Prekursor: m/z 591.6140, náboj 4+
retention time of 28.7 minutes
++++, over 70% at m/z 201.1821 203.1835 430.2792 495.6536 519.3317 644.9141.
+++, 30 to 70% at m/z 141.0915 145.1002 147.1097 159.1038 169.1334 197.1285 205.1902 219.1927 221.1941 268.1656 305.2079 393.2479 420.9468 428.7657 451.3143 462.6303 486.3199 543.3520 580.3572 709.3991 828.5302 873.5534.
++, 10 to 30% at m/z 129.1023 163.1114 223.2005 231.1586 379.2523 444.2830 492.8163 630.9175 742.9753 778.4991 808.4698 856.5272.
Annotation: 430.2792: b6+++; 644.9141: b6++; 519.3317: b9+++; 495.6536: b8+++; 451.3143: y1+; 169.1334: int VP-CO; 543.3520: b2-NH3+; 709.3991: y3+; 393.2479: b4++; 268.1656: int PVA; 580.3572: y2+; 197.1285: int VP; 462.6303: b7+++; 428.7657: b5++; 828.5302: a5+; 856.5272: b5+; 231.1586: b1++; 742.9753: b8++; 808.4698: y4+; 778.4991: b9++
Possible sequences:
1) [iTRAQ8plex]-RVPQAK[iTRAQ8plex]PVAVEEK[iTRAQ8plex] (near certain)
Mass error: -8.3 ppm; Matched intensity: 52%; Bonds covered: 10 of 12; Taxon: Capra hircus; Order not fixed by the main ion series: V2-Q4

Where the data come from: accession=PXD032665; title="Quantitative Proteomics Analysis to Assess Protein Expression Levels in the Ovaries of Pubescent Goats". The sample derives from Capra hircus. Experimental condition: strain: Anhui white goat; material: ovary; itraq mix: prepubertal and pubertal ovaries. Proteins were subjected to digestion with trypsin. Acquisition was done on Q Exactive HF.